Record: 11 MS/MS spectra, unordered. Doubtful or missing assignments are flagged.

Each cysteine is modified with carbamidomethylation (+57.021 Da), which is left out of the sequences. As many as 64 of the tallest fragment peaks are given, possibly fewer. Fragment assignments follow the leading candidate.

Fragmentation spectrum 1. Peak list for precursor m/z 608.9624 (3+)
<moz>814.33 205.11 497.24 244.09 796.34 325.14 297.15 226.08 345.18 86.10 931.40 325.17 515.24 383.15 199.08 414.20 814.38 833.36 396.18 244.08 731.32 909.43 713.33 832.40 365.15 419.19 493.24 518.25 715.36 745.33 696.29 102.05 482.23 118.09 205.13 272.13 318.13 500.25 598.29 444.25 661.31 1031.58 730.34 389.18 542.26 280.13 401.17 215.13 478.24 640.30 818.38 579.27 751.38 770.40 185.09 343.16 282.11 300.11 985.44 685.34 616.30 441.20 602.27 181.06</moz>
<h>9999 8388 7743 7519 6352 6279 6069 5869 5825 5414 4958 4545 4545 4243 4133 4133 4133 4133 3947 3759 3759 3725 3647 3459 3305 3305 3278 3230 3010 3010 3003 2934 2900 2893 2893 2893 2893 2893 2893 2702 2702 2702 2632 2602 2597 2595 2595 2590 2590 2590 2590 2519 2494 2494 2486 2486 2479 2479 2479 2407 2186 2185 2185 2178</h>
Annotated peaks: {"751.38": "y8", "244.09": "b2", "343.16": "b3", "414.20": "b4", "515.24": "b5", "616.30": "b6", "731.32": "b7", "345.18": "y4-H2O", "444.25": "y5-H2O", "226.08": "b2-H2O", "396.18": "b4-H2O", "497.24": "b5-H2O", "598.29": "b6-H2O", "318.13": "internal TTD", "86.10": "L/I immonium"}
What it could be: {"ENVATTDTLESTTVGTSV": "highly likely"}
Mods: none; Monoisotopic mass: 1823.8636 Da; Bonds covered: 7 of 17

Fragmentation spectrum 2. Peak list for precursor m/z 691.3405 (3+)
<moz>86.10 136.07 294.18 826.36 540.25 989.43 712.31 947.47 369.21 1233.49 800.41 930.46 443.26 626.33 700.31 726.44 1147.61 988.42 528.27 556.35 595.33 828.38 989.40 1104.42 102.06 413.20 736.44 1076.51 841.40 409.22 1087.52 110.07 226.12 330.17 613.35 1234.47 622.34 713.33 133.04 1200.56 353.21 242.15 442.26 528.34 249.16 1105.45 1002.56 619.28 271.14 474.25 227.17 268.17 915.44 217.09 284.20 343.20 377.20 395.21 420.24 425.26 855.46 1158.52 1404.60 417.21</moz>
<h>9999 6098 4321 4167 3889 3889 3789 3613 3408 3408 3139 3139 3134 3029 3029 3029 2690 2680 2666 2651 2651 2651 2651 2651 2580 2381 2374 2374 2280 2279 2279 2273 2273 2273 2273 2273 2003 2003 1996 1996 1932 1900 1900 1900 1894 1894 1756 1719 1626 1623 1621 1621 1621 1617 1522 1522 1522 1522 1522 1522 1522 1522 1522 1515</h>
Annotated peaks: {"294.18": "y2", "540.25": "y4", "712.31": "y6", "989.40": "y8", "1104.42": "y9", "1233.49": "y10", "227.17": "b2", "726.44": "b7", "330.17": "internal LTD", "86.10": "L/I immonium", "102.06": "E immonium"}
What it could be: {"LLTDILGIEDYNGDMDFK": "highly likely"}
Mods: none; Monoisotopic mass: 2070.9820 Da; Bonds covered: 8 of 17

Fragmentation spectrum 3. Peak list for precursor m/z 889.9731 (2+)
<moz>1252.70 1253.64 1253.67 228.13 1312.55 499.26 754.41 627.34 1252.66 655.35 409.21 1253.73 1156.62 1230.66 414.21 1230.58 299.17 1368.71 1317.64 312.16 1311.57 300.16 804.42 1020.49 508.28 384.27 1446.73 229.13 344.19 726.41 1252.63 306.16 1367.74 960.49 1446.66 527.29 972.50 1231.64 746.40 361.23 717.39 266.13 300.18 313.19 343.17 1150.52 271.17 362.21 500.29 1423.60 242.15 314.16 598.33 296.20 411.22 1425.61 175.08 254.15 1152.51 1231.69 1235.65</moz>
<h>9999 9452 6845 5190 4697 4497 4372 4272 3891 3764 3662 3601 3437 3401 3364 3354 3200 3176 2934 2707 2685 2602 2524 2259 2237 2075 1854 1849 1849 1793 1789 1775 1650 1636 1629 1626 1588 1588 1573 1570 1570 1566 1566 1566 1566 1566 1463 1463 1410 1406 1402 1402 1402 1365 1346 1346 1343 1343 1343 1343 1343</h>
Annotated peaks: {"362.21": "y3", "499.26": "y4", "598.33": "y5", "1252.66": "y11", "228.13": "b3", "299.17": "b4", "527.29": "b6", "344.19": "y3-H2O", "1235.65": "y11-NH3"}
What it could be: {"AGVALDPPVDVFVHQSK": "highly likely"}
Mods: none; Monoisotopic mass: 1777.9363 Da; Bonds covered: 6 of 16

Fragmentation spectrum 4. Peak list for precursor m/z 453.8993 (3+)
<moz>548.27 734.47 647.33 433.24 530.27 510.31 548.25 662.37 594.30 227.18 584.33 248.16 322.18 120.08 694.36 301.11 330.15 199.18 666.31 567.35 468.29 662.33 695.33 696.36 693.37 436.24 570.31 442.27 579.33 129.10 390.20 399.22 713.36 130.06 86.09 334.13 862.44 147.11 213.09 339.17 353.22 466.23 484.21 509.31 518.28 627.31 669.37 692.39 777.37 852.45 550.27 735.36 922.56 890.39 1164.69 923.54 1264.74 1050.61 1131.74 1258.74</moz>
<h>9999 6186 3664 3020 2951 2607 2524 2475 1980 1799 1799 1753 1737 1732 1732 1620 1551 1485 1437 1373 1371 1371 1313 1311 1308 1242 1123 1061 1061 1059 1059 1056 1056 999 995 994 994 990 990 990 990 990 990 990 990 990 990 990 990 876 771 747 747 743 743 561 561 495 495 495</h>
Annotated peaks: {"147.11": "y1", "248.16": "y2", "433.24": "y4", "548.27": "y5", "647.33": "y6", "713.36": "b6", "129.10": "y1-H2O", "301.11": "internal DGQ", "86.09": "L/I immonium"}
What it could be: {"VALWNEVDGQTK": "highly likely"}
Mods: none; Monoisotopic mass: 1358.6830 Da; Bonds covered: 5 of 11

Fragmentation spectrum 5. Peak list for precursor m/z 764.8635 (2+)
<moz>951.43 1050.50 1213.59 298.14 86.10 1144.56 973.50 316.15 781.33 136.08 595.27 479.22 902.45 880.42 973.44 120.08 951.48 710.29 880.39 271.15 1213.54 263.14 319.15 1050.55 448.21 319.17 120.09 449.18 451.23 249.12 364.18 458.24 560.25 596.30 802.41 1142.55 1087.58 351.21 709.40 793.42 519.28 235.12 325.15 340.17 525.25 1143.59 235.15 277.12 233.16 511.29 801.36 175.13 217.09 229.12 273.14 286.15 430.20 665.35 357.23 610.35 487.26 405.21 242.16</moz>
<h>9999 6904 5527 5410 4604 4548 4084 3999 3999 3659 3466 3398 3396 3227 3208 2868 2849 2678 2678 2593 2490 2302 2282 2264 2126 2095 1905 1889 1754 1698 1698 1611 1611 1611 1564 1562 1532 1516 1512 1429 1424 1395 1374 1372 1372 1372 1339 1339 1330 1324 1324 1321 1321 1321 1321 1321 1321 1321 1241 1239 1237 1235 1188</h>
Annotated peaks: {"319.17": "y3", "595.27": "y5", "710.29": "y6", "781.33": "y7", "880.39": "y8", "951.43": "y9", "1050.50": "y10", "1213.59": "y11", "316.15": "b3", "430.20": "y4-H2O", "298.14": "b3-H2O", "364.18": "internal SLY", "86.10": "L/I immonium", "120.08": "F immonium", "136.08": "Y immonium"}
What it could be: {"DSLYVAVADFEGDK": "almost certain"}
Mods: none; Monoisotopic mass: 1527.7093 Da; Bonds covered: 8 of 13

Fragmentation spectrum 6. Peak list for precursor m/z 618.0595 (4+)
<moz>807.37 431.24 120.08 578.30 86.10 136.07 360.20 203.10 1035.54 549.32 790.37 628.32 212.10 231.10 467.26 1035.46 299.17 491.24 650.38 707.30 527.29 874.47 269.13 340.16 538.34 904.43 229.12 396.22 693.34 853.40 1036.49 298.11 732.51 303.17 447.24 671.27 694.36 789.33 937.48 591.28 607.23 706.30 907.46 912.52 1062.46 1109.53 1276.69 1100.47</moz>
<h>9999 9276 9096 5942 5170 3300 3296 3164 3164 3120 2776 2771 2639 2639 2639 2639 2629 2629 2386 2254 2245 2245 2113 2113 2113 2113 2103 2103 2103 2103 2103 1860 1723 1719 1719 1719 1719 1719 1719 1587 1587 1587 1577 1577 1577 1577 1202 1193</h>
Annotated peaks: {"360.20": "y3", "431.24": "y4", "578.30": "y5", "693.34": "y6", "807.37": "y7", "706.30": "b6", "1109.53": "y19-NH3^2", "86.10": "L/I immonium", "120.08": "F immonium"}
What it could be: {"FSQQQSFVQILQEVNDFAGQR": "highly likely"}
Mods: none; Monoisotopic mass: 2468.2084 Da; Bonds covered: 6 of 20

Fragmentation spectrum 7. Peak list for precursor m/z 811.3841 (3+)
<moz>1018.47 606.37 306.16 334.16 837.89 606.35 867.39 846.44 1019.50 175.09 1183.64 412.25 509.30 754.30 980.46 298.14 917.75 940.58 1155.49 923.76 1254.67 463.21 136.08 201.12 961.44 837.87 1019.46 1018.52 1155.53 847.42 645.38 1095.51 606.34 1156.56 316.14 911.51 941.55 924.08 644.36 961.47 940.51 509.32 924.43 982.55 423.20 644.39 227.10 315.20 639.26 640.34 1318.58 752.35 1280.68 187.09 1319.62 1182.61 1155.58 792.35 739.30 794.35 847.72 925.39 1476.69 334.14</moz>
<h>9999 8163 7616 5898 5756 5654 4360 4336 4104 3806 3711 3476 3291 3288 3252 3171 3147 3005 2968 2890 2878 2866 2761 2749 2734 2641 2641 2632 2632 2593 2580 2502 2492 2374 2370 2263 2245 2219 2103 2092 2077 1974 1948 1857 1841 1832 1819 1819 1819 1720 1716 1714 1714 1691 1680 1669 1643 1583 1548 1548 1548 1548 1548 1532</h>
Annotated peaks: {"315.20": "y3", "412.25": "y4", "509.30": "y5", "606.35": "y6", "911.51": "y9", "982.55": "y10", "1182.61": "y12", "640.34": "y13^2", "847.42": "y16^2", "739.30": "b6", "925.39": "b7", "961.47": "y18-H2O^2", "201.12": "a2"}
What it could be: {"EVYTDMWVEPEAAAYAPPPPAK": "highly likely"}
Mods: none; Monoisotopic mass: 2431.1406 Da; Bonds covered: 10 of 21

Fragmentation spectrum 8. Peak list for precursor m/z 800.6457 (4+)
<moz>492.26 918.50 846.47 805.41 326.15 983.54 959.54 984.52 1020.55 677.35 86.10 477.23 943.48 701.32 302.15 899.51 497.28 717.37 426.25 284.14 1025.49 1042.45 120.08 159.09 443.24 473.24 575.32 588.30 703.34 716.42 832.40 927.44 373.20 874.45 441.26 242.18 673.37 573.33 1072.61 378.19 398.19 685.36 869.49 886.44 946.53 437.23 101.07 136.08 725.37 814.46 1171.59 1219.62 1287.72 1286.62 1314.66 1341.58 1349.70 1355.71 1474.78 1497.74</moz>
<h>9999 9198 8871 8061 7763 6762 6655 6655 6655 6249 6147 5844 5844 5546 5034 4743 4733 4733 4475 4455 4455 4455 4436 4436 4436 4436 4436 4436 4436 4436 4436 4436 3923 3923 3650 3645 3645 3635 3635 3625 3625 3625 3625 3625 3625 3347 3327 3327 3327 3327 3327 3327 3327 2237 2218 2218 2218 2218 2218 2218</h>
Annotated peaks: {"477.23": "y4", "677.35": "y6", "805.41": "y7", "918.50": "y8", "1349.70": "y12", "832.40": "b8", "927.44": "y16-H2O^2", "86.10": "L/I immonium", "101.07": "Q immonium", "120.08": "F immonium"}
What it could be: {"VCLPGFTGLVNLGNTCFMNSVIQSLSNTR": "about even"}

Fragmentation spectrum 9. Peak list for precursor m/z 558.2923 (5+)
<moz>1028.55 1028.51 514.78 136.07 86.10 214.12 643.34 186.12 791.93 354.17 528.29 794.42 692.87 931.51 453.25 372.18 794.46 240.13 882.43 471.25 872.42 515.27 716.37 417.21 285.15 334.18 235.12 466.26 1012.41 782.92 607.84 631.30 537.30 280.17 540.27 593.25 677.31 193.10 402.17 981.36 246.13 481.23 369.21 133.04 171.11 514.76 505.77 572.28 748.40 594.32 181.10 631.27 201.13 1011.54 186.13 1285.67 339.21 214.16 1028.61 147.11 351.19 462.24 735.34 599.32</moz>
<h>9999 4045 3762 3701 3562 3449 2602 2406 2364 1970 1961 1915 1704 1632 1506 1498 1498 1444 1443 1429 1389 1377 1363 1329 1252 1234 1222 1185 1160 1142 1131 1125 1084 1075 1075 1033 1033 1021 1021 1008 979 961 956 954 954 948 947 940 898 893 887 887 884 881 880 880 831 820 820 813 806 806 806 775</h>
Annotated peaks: {"147.11": "y1", "481.23": "y4", "594.32": "y5", "931.51": "y8", "466.26": "y8^2", "1028.55": "y9", "514.78": "y9^2", "607.84": "y11^2", "1285.67": "y12", "643.34": "y12^2", "692.87": "y13^2", "791.93": "y15^2", "528.29": "y15^3", "214.12": "b2", "285.15": "b3", "372.18": "b4", "471.25": "b5", "631.27": "b6", "872.42": "b8", "1011.54": "y9-NH3", "505.77": "y9-H2O^2", "599.32": "y11-NH3^2", "782.92": "y15-H2O^2", "354.17": "b4-H2O", "453.25": "b5-H2O", "186.12": "a2", "235.12": "internal PH", "369.21": "internal PTVA", "86.10": "L/I immonium", "133.04": "C(cam) immonium", "136.07": "Y immonium"}
What it could be: {"NVASVCLQIGYPTVASVPHSIINGYK": "almost certain"}
Mods: only the fixed ones; Monoisotopic mass: 2786.4425 Da; Bonds covered: 15 of 25

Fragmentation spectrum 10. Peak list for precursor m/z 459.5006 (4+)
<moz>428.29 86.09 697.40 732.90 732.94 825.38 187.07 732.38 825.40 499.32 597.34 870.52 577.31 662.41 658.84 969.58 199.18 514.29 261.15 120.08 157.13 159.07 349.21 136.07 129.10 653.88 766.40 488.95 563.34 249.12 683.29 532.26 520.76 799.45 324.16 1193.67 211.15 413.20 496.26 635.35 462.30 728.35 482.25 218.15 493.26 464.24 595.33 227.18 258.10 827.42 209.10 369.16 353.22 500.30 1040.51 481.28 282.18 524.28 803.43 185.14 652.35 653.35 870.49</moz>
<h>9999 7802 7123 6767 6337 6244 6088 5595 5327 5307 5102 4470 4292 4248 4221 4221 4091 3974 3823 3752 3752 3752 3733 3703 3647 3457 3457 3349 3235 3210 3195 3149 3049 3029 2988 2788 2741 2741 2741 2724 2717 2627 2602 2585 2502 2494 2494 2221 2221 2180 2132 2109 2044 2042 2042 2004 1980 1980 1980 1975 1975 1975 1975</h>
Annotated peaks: {"349.21": "y3", "462.30": "y4", "563.34": "y5", "662.41": "y6", "799.45": "y7", "870.49": "y8", "969.58": "y9", "1193.67": "y11", "597.34": "y11^2", "653.88": "y12^2", "697.40": "y13^2", "732.90": "y14^2", "488.95": "y14^3", "187.07": "b2", "496.26": "b15^3", "324.16": "internal SHV", "86.09": "L/I immonium"}
What it could be: {"GEALASISHVAHVTITTK": "highly likely"}
Mods: none; Monoisotopic mass: 1833.9949 Da; Bonds covered: 12 of 17

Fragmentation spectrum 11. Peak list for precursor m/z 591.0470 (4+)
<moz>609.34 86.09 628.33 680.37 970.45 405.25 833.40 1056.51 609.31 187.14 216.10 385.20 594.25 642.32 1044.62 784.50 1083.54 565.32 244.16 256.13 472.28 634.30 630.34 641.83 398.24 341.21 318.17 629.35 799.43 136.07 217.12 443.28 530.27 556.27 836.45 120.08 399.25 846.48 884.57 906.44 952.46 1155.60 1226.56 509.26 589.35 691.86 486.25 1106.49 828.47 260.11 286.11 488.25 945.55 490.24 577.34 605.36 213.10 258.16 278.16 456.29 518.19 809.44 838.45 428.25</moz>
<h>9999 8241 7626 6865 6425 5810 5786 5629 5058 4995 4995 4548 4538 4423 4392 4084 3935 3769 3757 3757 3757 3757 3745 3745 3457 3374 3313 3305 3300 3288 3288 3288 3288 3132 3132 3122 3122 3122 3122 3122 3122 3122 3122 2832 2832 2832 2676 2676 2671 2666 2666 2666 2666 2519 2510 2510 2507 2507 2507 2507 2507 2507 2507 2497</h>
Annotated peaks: {"278.16": "y2", "833.40": "y7", "970.45": "y8", "1083.54": "y9", "641.83": "y12^2", "216.10": "b2", "952.46": "y8-H2O", "86.09": "L/I immonium", "120.08": "F immonium", "136.07": "Y immonium"}
What it could be: {"TNYSSVLTNVGAALHGFHDVMK": "highly likely"}
Mods: none; Monoisotopic mass: 2360.1583 Da; Bonds covered: 6 of 21

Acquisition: The specimen is from Homo sapiens. Tryptic peptides from 4 µg cell lysate, injected onto 2 m monolithic silica C18 capillary column (100 µm i.d.), 8 h gradient at 500 nL/min, TripleTOF 5600. Peptides were generated by digestion with trypsin. The peptides were measured on TripleTOF 5600.